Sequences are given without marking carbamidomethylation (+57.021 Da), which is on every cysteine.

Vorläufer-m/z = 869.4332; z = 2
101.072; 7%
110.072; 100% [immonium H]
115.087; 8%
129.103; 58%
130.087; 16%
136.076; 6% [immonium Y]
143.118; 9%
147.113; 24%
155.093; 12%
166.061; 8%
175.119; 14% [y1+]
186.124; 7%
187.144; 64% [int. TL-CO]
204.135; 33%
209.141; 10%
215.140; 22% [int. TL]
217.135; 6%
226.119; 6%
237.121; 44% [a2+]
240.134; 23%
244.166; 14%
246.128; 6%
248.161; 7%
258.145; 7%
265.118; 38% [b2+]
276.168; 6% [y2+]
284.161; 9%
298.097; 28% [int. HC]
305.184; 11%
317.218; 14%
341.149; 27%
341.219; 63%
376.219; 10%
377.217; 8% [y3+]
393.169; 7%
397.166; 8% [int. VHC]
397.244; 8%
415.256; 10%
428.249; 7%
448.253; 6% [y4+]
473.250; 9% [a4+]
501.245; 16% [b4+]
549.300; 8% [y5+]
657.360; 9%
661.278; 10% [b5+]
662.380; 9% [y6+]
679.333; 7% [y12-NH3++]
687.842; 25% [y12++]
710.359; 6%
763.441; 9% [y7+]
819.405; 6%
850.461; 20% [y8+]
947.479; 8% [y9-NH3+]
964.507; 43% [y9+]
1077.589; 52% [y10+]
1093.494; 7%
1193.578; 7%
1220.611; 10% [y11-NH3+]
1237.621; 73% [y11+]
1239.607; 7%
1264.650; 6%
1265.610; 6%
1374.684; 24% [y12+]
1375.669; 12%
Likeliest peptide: TYVHCLNSTLTATTR
Confidence: very high
Modifications: only the fixed ones
Chemical formula: C73H120N22O25S
Matched intensity: 58%
Cleavages seen: 13 of 14
Protein's organism: Neurospora crassa

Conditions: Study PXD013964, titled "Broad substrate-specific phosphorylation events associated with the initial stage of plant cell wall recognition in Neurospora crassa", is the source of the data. Organism(s): Neurospora crassa. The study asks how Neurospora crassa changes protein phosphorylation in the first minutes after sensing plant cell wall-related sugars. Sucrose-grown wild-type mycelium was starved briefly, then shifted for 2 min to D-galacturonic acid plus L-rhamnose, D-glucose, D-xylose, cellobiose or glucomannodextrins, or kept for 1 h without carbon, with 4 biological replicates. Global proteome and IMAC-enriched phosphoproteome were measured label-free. The sample: strain: FGSC 2489; genotype: wild type; medium: Vogel's salts, pre-grown on 2% sucrose; treatment: D-galacturonic acid + L-rhamnose; dose: 1 mM each; time: 2 minute. The digesting enzyme was trypsin. Spectra were acquired on Q Exactive.